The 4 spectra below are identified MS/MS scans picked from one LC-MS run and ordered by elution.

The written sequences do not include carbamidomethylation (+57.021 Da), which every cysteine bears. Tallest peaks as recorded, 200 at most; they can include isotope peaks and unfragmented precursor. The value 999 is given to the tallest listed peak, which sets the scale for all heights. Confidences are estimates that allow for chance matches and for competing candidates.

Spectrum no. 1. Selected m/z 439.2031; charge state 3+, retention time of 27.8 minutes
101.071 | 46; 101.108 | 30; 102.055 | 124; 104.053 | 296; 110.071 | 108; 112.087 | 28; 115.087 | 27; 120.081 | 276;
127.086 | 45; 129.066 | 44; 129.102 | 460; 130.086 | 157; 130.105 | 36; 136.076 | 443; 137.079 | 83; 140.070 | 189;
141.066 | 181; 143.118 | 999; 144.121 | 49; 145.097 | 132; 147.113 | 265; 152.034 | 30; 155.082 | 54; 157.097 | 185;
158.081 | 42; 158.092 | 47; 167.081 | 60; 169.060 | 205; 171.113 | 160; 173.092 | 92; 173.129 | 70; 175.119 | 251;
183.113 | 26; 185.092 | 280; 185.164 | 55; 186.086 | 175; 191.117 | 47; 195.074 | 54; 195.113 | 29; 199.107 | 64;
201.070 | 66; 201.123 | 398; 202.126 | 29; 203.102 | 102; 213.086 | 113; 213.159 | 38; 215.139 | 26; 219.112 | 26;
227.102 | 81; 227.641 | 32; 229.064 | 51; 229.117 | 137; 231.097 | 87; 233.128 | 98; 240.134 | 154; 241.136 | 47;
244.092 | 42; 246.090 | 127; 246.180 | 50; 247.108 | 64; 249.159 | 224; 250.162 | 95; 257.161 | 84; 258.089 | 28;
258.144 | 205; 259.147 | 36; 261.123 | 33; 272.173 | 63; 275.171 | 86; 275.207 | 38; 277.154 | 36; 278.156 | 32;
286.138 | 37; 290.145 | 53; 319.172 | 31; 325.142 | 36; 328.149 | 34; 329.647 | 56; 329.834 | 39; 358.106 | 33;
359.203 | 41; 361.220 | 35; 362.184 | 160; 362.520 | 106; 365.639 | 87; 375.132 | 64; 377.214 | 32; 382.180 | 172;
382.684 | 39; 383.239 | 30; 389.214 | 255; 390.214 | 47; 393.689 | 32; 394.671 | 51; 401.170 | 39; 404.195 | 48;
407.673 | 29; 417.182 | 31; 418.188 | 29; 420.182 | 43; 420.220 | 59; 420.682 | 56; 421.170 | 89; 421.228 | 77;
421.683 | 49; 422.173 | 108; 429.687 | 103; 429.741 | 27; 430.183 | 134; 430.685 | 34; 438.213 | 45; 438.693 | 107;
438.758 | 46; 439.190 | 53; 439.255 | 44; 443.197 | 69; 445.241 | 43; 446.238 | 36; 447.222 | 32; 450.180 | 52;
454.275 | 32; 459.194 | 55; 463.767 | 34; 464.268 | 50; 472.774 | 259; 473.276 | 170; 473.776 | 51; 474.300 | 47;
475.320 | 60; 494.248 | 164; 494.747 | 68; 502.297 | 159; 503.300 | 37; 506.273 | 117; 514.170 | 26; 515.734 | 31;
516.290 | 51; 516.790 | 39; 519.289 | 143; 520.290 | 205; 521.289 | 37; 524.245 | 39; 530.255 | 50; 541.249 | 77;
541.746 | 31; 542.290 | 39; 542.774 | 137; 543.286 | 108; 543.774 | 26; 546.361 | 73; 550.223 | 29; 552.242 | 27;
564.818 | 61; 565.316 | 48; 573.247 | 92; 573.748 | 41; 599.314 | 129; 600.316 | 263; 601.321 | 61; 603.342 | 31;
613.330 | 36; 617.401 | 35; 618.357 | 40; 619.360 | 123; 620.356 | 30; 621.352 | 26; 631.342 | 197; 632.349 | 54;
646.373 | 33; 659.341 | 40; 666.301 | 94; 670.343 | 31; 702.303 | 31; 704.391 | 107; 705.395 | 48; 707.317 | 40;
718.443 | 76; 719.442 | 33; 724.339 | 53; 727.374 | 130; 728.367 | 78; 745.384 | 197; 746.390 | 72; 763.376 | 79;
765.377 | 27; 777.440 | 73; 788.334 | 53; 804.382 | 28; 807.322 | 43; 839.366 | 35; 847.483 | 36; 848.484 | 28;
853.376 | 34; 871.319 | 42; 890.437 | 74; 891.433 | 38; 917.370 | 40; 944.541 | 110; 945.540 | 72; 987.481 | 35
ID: GIDLEGHM[Oxidation]GDQK, strong
Calculated mass: 1314.5874 Da | Matched intensity: 22% | Backbone bonds with an ion: 7 of 11 | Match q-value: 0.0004 | Protein match: Lipoxygenase (AXG93_4776s1460, A0A176VTP0) | Protein's organism: Marchantia polymorpha | Precursor neutral mass: 1314.587 Da | Order not shown by the fragments: G1-I2, G6-M8, G9-D10
Fragment matches:
- 101.071: Q immonium
- 101.108: K immonium
- 102.055: E immonium
- 104.053: M immonium
- 110.071: H immonium
- 129.102: y1-H2O+
- 130.086: y1-NH3+
- 130.105: y1-H2O+ iso1
- 143.118: a2+
- 144.121: a2+ iso1
- 147.113: y1+
- 171.113: b2+
- 257.161: y2-H2O+
- 258.144: a3+
- 259.147: a3+ iso1
- 275.171: y2+
- 286.138: b3+
- 394.671: y7++
- 447.222: y4+
- 459.194: y8++
- 515.734: y9++
- 530.255: y5-CH4SO+
- 541.249: y10-CH4SO++
- 541.746: y10-CH4SO++ iso1
- 573.247: y10++
- 573.748: y10++ iso1
- 724.339: y7-CH4SO+
- 788.334: y7+
- 853.376: y8-CH4SO+
- 917.370: y8+
Likely also present: GSLVVTGSR (2+), giving y1+ 175.119, y3+ 319.172, y4+ 420.220, y5+ 519.289, y6+ 618.357

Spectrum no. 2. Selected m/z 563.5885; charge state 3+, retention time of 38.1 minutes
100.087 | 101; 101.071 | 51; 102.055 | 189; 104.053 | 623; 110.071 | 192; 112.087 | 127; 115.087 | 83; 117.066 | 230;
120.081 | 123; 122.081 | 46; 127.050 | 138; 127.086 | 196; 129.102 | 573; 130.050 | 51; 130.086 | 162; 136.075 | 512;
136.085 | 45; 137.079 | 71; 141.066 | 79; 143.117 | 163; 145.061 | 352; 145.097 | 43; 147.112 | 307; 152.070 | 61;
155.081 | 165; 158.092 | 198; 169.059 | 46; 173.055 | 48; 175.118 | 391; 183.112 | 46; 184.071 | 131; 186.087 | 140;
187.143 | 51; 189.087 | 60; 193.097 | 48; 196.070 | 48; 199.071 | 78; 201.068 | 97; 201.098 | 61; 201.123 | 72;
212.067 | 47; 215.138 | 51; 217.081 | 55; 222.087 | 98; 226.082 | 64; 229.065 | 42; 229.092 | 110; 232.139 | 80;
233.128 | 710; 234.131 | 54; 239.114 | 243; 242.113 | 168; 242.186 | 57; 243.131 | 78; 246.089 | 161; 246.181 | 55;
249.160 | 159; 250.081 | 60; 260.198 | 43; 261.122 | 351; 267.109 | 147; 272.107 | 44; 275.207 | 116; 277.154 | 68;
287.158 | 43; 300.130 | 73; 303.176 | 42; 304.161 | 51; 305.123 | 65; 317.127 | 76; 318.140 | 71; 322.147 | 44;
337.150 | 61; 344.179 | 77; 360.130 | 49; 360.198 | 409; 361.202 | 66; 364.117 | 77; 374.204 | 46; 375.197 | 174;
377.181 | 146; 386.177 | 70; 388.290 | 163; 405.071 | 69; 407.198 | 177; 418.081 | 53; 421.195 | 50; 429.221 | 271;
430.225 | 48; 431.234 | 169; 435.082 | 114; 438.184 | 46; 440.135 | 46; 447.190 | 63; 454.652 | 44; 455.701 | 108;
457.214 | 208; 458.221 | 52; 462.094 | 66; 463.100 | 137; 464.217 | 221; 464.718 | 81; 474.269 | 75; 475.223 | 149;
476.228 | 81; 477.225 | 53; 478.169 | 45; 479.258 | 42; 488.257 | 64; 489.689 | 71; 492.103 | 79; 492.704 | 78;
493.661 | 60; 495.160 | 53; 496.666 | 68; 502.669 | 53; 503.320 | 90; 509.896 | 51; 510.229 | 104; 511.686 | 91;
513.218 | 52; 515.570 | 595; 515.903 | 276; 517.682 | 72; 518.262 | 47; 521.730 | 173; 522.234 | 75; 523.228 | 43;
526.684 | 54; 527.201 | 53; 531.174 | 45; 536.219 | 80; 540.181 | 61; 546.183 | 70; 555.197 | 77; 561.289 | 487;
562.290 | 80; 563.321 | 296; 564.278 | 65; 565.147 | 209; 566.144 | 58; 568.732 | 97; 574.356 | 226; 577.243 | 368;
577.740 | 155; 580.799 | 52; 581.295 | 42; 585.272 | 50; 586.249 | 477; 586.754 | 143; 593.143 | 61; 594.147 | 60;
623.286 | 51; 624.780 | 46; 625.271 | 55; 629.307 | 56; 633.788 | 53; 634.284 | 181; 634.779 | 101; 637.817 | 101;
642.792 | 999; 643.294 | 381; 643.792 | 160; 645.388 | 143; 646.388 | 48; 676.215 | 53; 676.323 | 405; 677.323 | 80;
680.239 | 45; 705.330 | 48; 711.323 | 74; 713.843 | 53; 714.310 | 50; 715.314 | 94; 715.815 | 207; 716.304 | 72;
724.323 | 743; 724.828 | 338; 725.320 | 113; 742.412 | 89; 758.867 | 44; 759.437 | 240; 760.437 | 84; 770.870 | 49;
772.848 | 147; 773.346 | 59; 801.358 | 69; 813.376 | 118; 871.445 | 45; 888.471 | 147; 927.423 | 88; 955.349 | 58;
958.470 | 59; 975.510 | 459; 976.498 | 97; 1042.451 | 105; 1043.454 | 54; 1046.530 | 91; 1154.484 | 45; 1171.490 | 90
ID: SGPYLEDNHDSVAER, very strong
Calculated mass: 1687.7438 Da | Matched intensity: 49% | Backbone bonds with an ion: 14 of 14 | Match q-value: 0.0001 | Precursor neutral mass: 1687.744 Da | Order not shown by the fragments: none
Fragment matches:
- 102.055: E immonium
- 110.071: H immonium
- 112.087: R-NH3 immonium
- 117.066: a2+
- 127.050: b2-H2O+
- 127.086: internal GP-CO
- 136.075: Y immonium
- 137.079: Y immonium iso1
- 145.061: b2+
- 155.081: internal GP
- 158.092: y1-NH3+
- 175.118: y1+
- 215.138: internal LE-CO
- 233.128: internal PY-CO
- 234.131: internal PY-CO iso1
- 242.113: b3+
- 243.131: internal LE
- 249.160: internal YL-CO
- 261.122: internal PY
- 277.154: internal YL
- 304.161: y2+
- 374.204: internal PYL
- 375.197: y3+
- 407.198: y7++
- 455.701: y8-NH3++
- 464.217: y8++
- 464.718: y8++ iso1
- 474.269: y4+
- 513.218: y9-NH3++
- 515.570: y13+++
- 515.903: y13+++ iso1
- 518.262: b5+
- 521.730: y9++
- 522.234: y9++ iso1
- 561.289: y5+
- 562.290: y5+ iso1
- 577.243: y10-H2O++
- 577.740: y10-H2O++ iso1
- 586.249: y10++
- 586.754: y10++ iso1
- 633.788: y11-H2O++
- 634.284: y11-NH3++
- 634.779: y11-NH3++ iso1
- 642.792: y11++
- 643.294: y11++ iso1
- 643.792: y11++ iso2
- 676.323: y6+
- 677.323: y6+ iso1
- 715.314: y12-H2O++
- 715.815: y12-NH3++
- 724.323: y12++
- 724.828: y12++ iso1
- 772.848: y13++
- 773.346: y13++ iso1
- 801.358: y14++
- 813.376: y7+
- 927.423: y8+
- 1042.451: y9+
- 1043.454: y9+ iso1
- 1171.490: y10+

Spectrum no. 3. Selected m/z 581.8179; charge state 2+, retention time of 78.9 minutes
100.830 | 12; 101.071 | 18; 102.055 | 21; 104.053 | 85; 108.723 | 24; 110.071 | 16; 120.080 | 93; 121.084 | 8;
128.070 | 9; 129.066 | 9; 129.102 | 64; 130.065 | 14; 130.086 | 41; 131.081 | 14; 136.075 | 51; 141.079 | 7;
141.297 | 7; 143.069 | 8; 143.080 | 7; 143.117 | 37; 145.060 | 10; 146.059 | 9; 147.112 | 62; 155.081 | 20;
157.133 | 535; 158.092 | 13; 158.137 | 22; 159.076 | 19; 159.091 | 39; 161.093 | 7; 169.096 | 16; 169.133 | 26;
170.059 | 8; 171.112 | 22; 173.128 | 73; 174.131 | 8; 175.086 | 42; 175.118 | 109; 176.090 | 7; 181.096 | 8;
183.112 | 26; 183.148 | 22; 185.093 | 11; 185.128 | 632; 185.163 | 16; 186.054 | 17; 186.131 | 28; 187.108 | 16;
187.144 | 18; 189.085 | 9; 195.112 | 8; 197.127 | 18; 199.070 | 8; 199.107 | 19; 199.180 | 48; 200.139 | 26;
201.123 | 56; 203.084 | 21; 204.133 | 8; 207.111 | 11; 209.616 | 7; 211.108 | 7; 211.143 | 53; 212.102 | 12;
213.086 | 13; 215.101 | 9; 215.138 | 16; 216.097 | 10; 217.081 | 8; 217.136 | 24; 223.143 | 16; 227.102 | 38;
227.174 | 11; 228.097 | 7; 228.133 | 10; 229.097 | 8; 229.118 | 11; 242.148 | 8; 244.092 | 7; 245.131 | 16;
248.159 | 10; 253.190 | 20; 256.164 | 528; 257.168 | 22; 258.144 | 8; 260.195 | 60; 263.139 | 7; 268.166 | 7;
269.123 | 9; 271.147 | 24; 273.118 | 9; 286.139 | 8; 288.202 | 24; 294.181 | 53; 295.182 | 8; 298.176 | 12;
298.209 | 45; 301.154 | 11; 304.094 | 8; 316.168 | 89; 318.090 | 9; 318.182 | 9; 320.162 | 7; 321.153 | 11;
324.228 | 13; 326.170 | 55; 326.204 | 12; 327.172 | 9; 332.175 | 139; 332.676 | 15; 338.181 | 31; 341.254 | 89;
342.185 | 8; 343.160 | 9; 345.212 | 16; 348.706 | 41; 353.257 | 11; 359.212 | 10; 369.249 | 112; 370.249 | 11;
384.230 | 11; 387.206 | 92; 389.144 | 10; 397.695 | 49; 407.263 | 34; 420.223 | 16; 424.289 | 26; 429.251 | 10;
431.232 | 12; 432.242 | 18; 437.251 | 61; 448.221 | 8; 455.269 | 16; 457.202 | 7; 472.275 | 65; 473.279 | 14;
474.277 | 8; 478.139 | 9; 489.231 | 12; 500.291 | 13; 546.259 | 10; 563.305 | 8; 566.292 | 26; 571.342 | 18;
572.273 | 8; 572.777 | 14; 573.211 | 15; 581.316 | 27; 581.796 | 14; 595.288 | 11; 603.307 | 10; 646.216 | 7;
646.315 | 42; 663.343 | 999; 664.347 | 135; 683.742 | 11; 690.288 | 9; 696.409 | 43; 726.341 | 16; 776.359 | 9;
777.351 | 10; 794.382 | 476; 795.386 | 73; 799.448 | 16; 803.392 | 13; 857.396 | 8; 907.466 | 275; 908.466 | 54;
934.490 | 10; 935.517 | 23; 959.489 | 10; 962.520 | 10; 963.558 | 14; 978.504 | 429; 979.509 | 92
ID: ALALMPEVYR, very strong
Calculated mass: 1161.6216 Da | Matched intensity: 71% | Backbone bonds with an ion: 8 of 9 | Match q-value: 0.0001 | Precursor neutral mass: 1161.621 Da | Order not shown by the fragments: A1-L2
Fragment matches:
- 102.055: E immonium
- 104.053: M immonium
- 136.075: Y immonium
- 157.133: a2+
- 158.092: y1-NH3+
- 158.137: a2+ iso1
- 175.118: y1+
- 185.128: b2+
- 186.131: b2+ iso1
- 199.107: internal PE-CO
- 201.123: internal EV-CO
- 211.108: internal EV-H2O
- 217.136: internal LM-CO
- 227.102: internal PE
- 229.097: internal MP
- 229.118: internal EV
- 245.131: internal LM
- 256.164: b3+
- 257.168: b3+ iso1
- 263.139: internal VY
- 298.209: internal LAL
- 316.168: internal ALM
- 321.153: y2-NH3+
- 326.170: internal PEV
- 327.172: internal PEV iso1
- 332.175: y5++
- 332.676: y5++ iso1
- 338.181: y2+
- 341.254: a4+
- 342.185: internal LMP
- 369.249: b4+
- 370.249: b4+ iso1
- 397.695: y6++
- 420.223: y3-NH3+
- 429.251: internal LALM
- 437.251: y3+
- 489.231: internal PEVY
- 500.291: b5+
- 566.292: y4+
- 646.315: y5-NH3+
- 663.343: y5+
- 664.347: y5+ iso1
- 777.351: y6-NH3+
- 794.382: y6+
- 795.386: y6+ iso1
- 907.466: y7+
- 908.466: y7+ iso1
- 978.504: y8+
- 979.509: y8+ iso1

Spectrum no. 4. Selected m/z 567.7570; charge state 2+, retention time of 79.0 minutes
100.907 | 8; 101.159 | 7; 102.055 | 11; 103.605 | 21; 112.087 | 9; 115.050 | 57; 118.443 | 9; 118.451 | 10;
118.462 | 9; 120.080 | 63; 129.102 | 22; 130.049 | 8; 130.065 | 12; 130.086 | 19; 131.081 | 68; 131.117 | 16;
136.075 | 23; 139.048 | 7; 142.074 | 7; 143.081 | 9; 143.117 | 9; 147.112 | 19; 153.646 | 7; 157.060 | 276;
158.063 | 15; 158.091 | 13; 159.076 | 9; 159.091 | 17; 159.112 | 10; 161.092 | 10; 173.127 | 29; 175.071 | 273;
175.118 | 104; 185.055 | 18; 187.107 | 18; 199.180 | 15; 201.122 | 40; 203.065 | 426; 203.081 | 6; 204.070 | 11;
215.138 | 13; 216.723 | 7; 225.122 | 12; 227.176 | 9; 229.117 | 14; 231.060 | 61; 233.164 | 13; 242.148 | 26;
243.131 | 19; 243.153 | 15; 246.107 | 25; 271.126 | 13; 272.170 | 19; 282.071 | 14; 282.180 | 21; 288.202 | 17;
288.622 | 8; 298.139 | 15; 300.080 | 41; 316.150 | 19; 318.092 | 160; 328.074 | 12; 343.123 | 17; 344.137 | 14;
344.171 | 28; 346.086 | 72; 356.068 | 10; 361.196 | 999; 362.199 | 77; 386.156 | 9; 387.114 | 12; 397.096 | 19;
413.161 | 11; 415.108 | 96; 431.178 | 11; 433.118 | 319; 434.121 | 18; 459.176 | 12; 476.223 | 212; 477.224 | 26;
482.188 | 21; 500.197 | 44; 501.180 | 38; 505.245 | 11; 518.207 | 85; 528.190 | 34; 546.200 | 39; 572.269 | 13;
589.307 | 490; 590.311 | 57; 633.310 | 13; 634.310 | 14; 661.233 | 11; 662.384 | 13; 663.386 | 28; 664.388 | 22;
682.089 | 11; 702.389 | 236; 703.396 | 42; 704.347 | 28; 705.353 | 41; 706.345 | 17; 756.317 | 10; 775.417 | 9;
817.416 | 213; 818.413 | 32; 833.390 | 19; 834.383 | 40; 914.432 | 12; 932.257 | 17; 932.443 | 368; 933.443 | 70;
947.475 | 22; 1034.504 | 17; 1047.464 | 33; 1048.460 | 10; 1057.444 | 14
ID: SDDDILDWR, very strong
Calculated mass: 1133.4989 Da | Matched intensity: 74% | Backbone bonds with an ion: 8 of 8 | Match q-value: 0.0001 | Protein match: Fe2OG dioxygenase domain-containing protein (AXG93_4689s1130, A0A176WKE4) | Protein's organism: Marchantia polymorpha | Precursor neutral mass: 1133.499 Da | Order not shown by the fragments: none
Fragment matches:
- 112.087: R-NH3 immonium
- 158.091: y1-NH3+
- 159.091: W immonium
- 175.071: a2+
- 175.118: y1+
- 185.055: b2-H2O+
- 199.180: internal IL-CO
- 201.122: internal DI-CO
- 203.065: b2+
- 204.070: b2+ iso1
- 227.176: internal IL
- 229.117: internal DI
- 231.060: internal DD
- 300.080: b3-H2O+
- 318.092: b3+
- 344.171: y2-NH3+
- 346.086: internal DDD
- 361.196: y2+
- 362.199: y2+ iso1
- 415.108: b4-H2O+
- 433.118: b4+
- 434.121: b4+ iso1
- 476.223: y3+
- 477.224: y3+ iso1
- 518.207: a5+
- 528.190: b5-H2O+
- 546.200: b5+
- 589.307: y4+
- 590.311: y4+ iso1
- 702.389: y5+
- 703.396: y5+ iso1
- 817.416: y6+
- 818.413: y6+ iso1
- 914.432: y7-H2O+
- 932.443: y7+
- 933.443: y7+ iso1
- 1047.464: y8+
- 1048.460: y8+ iso1

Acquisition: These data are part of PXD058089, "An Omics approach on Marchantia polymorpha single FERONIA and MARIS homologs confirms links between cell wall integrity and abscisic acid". Source organism: Marchantia polymorpha. Experimental condition: run type: fraction series; material: thallus with rhizoids; pooled conditions: Tak-1, Tak-2, Mpfer-1, Mpmri-1; extract: strong cation exchange fractionation; fraction: SCX fraction 6. Digestion: trypsin. The mass spectrometer used was Q Exactive Plus, with HCD as the fragmentation method.